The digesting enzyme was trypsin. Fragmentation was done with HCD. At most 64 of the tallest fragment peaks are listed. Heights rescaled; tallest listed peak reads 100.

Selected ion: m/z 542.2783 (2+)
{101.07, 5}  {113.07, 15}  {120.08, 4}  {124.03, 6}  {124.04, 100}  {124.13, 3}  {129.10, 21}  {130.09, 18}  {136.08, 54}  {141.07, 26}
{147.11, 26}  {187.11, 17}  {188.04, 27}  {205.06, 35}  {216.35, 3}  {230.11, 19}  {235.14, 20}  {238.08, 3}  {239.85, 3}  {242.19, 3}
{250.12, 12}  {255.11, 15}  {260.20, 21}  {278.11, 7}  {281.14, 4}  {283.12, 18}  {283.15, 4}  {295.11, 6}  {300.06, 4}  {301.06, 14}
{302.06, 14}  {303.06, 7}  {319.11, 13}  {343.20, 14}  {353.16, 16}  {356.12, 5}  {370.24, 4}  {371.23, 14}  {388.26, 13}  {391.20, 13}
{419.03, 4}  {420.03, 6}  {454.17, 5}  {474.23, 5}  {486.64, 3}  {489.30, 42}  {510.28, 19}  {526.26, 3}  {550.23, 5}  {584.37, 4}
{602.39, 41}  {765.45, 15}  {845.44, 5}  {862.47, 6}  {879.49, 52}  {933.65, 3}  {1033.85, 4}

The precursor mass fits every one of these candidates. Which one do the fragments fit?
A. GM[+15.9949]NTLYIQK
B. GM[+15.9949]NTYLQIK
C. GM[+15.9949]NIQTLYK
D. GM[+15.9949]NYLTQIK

It is D, GM[+15.9949]NYLTQIK. Matched b and y ions stand at 6 for A, 7 for B, 5 for C and 9 for D.

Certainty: almost certain
Peaks accounted for:
Imm-Q 101.07
y1-18 129.10
y1-17 130.09
Imm-Y 136.08
b2-64 141.07
y1 147.11
b2 205.06
int. TQ 230.11
y2-18 242.19
int. NY-28 250.12
b3-64 255.11
y2 260.20
int. NY 278.11
b3 319.11
int. LTQ 343.20
y3-18 370.24
y3-17 371.23
y3 388.26
int. NYL 391.20
y4 489.30
p-64^2 510.28
y5-18 584.37
y5 602.39
y6 765.45
y7-17 862.47
y7 879.49